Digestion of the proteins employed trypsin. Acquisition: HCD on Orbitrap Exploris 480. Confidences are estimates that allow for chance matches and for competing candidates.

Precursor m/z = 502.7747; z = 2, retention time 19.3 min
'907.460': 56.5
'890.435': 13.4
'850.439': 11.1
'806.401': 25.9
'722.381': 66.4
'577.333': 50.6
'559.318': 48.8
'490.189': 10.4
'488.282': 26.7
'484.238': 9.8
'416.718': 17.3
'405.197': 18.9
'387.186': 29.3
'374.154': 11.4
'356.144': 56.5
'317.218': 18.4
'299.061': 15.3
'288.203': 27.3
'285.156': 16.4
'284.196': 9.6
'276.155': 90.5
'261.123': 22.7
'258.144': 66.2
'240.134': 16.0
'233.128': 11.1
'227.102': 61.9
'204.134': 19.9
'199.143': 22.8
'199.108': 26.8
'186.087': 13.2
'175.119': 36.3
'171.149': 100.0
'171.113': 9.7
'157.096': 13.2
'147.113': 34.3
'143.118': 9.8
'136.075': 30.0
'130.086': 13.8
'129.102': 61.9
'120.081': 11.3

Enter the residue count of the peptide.
A total of 9 residues.

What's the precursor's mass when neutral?
Using (m/z − 1.00728) × 2, the mass is 1003.535 Da.

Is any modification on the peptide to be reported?
No, none to report.

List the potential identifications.
1. VVNDPYIGK (prob. 0.99)

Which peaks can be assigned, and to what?
129.102 y(1)-H2O, 130.086 y(1)-NH3, 136.075 imm. Y, 147.113 y(1), 171.149 a(2), 199.143 b(2), 204.134 y(2), 317.218 y(3), 490.189 NDPY internal, 577.333 y(5), 806.401 y(7)

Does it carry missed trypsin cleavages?
No missed cleavages.

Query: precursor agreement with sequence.
Since the calculated m/z is 502.7742, the error works out to +1.0 ppm.

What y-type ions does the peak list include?
y1, y2, y3, y5 and y7.

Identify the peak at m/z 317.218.
The ion y(3) gives the peak at m/z 317.218; it corresponds to the last 3 residues (IGK), charge 1+.